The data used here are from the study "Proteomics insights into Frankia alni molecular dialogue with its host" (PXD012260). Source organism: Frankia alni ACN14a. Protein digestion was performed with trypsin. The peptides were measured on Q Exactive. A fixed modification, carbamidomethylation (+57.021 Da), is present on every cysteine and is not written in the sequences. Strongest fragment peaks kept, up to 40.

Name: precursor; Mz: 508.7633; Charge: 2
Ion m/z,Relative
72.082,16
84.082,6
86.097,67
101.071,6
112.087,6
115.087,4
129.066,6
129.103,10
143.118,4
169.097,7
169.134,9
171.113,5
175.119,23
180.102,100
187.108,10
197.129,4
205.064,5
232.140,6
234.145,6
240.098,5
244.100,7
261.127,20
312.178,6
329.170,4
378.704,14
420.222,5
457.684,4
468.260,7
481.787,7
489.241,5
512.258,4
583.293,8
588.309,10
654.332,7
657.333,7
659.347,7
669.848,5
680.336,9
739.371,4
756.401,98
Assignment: IM(+15.99)PAVQEGR [almost certain]
Mods: oxidation on M2
Chemical formula: C42H73N13O14S
Monoisotopic mass: 1015.5121 Da
Error: -0.0 ppm
Explained intensity: 56%
Bonds covered: 6 of 8
Source protein: 1,4-dihydroxy-6-naphtoate synthase (mqnD, Q0RB30)
Protein's organism: Frankia alni
Neutral mass: 1015.512 Da
Peak annotations: {"175.12": "y1", "232.14": "y2", "489.24": "y4", "588.31": "y5", "659.35": "y6", "756.40": "y7", "378.70": "y7++", "261.13": "b2", "739.37": "y7-NH3", "197.13": "b2-CH4SO", "143.12": "int(AV-CO)", "169.10": "int(PA)", "171.11": "int(AV)", "72.08": "Imm-V", "86.10": "Imm-L/I", "101.07": "Imm-Q", "112.09": "Imm-R-NH3"}